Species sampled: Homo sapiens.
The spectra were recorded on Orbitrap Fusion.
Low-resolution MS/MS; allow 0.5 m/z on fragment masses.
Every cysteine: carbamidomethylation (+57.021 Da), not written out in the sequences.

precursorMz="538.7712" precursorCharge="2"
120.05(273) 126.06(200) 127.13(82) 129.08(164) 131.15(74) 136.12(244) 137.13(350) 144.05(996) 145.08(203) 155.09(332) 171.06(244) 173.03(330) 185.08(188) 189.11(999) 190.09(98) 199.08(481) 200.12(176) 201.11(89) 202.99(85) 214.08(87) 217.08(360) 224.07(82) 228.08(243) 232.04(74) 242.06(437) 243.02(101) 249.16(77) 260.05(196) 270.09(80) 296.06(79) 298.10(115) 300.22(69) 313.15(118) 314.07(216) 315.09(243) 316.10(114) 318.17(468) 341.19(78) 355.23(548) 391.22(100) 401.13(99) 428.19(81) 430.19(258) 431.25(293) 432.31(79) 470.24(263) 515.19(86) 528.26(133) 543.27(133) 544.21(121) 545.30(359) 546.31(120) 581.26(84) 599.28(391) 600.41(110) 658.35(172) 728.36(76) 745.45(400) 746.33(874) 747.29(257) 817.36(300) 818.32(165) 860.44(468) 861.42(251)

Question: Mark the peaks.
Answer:
* 136.12 = imm(Y)
* 137.13 = y1-H2O
* 155.09 = y1
* 189.11 = a2
* 199.08 = b2-H2O
* 217.08 = b2
* 300.22 = y2-H2O
* 314.07 = b3-H2O
* 318.17 = y2
* 401.13 = b4-H2O
* 431.25 = y3
* 432.31 = y3 isotope
* 528.26 = y4-NH3
* 545.30 = y4
* 546.31 = y4 isotope
* 658.35 = y5
* 728.36 = y6-NH3
* 745.45 = y6
* 860.44 = y7
* 861.42 = y7 isotope

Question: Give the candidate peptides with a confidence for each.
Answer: DTDSINLYK[Label:13C(6)15N(2)] (prob. 99%)

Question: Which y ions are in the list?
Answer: y1, y2, y3, y4, y5, y6 and y7.

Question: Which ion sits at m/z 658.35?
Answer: The signal at m/z 658.35 corresponds to y5, namely the last 5 residues (INLYK), charge 1+.

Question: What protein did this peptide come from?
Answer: Exportin-1 (XPO1, O14980), residues 447 to 455.